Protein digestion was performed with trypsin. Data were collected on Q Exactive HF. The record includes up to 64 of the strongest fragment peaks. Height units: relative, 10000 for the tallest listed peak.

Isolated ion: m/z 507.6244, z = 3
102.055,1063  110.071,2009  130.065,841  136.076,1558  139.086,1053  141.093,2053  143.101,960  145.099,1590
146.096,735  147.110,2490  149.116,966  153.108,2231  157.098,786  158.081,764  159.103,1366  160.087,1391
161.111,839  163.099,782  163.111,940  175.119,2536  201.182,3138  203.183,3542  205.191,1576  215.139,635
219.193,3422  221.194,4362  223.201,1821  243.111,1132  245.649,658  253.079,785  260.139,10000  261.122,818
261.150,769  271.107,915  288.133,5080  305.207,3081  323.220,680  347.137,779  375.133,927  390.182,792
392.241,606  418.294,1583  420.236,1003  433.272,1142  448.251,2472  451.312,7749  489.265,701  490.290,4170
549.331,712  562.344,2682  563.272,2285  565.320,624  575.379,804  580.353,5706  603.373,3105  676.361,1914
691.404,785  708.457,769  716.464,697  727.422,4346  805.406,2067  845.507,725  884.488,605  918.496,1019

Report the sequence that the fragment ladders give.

For the precursor at m/z 507.6244 in charge state 3+, the neutral mass is 1519.851 Da.

y series, C-terminal end first, starting from the mass of water plus a proton (19.018):
y1 175.119: +156.101 = R
y(n) 448.251: +273.132 = a gap, perhaps C(+57.02) + L/I
y(n) 563.272: +115.021 = D
y(n) 676.361: +113.089 = L/I
y(n) 805.406: +129.045 = E
y(n) 918.496: +113.090 = L/I
Step from the final y ion to the whole peptide (MH+): 602.36 = an unresolved gap

b series read N-terminus first; origin at a proton (1.007):
b1 433.272: +432.265 = Q with the terminal +304.21
b2 490.290: +57.018 = G
b3 603.373: +113.083 = L/I
b4 716.464: +113.091 = L/I
b5 845.507: +129.043 = E

Together the steps give (itraq8)-QGLLELD<273.132>R, with each open stretch written as its mass. Read L as L or I.

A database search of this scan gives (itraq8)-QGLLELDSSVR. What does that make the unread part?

- SSV: calculated 273.132, observed 273.132
The whole peptide comes to 1519.851 Da, against 1519.851 measured.

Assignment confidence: very high, 99%
Identified fragments: immonium E 102.06 | y1 175.12 | b1 433.27 | y4 448.25 | b2 490.29 | y5 563.27 | a3 575.38 | b3 603.37 | y6 676.36 | b4 716.46 | y7 805.41 | b5 845.51 | y8 918.50